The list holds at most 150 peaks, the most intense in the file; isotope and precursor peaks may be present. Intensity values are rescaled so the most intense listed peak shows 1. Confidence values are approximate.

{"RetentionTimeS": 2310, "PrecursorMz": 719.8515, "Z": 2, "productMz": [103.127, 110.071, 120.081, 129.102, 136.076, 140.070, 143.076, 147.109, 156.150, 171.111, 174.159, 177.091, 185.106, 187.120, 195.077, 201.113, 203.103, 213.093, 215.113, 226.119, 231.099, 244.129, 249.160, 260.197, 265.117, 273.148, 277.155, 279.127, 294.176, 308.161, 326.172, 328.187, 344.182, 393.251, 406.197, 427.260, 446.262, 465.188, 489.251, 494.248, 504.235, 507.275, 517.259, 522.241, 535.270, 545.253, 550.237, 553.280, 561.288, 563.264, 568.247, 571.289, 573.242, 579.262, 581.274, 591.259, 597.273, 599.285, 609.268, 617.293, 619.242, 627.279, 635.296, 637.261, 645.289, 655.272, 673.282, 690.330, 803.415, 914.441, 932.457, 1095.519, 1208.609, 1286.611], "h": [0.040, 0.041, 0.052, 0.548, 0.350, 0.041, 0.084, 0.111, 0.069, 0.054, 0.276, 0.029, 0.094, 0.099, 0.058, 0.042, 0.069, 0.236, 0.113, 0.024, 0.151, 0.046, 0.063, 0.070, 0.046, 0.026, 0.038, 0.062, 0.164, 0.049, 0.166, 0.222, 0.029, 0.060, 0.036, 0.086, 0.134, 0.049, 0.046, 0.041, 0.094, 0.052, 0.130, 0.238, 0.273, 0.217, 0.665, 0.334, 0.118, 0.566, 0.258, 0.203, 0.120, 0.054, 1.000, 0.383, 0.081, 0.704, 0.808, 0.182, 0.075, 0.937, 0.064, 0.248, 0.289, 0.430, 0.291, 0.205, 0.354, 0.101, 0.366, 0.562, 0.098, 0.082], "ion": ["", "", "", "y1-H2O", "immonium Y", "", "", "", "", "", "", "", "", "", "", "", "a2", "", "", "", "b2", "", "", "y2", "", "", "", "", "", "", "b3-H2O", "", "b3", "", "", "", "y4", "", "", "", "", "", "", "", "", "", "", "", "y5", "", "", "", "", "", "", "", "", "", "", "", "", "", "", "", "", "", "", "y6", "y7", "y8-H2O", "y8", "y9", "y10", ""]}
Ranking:
  ETIYELEDGELK, probability 99%
Mods: none
Elemental formula: C63H99N13O25
Error: +0.7 ppm
Explained intensity: 23%
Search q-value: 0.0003
Measured neutral mass: 1437.688 Da

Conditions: Proteins were digested with trypsin.